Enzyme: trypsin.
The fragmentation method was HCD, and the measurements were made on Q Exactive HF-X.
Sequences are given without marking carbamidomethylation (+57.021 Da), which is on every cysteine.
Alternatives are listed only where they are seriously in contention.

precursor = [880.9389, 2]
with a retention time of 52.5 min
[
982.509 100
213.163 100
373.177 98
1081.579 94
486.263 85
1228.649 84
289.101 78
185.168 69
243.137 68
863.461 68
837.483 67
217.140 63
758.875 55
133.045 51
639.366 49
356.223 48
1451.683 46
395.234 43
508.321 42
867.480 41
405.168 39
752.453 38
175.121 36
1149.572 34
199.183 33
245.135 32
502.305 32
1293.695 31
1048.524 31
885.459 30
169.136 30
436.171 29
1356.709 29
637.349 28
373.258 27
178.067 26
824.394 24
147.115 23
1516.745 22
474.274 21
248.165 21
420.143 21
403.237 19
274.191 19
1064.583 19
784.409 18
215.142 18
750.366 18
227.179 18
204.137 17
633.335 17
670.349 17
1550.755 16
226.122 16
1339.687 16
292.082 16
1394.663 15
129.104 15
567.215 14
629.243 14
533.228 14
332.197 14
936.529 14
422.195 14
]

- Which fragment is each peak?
  175.12: y(1)
274.19: y(2)
373.26: y(3)
502.31: y(4)
639.37: y(5)
752.45: y(6)
867.48: y(7)
982.51: y(8)
1081.58: y(9)
1228.65: y(10)
1356.71: y(11)
1516.75: y(12)
758.88: y(12) 2+
824.39: y(13) 2+
245.14: b(2)
405.17: b(3)
533.23: b(4)
1339.69: y(11)-NH3
670.35: y(11)-NH3 2+
750.37: y(12)-NH3 2+
217.14: a(2)
420.14: internal MCQ
436.17: internal CQF
567.22: internal MCQF
133.05: immonium C(cam)

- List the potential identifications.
  IMCQFVDDIHEVVR
ID confidence: very strong

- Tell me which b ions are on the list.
  b2, b3 and b4.

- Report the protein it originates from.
  GTP pyrophosphokinase family protein (MX635_13590, A0AAW8RCP6, Carnobacterium divergens), residues 78 to 91 (other genes whose proteins hold it: 1).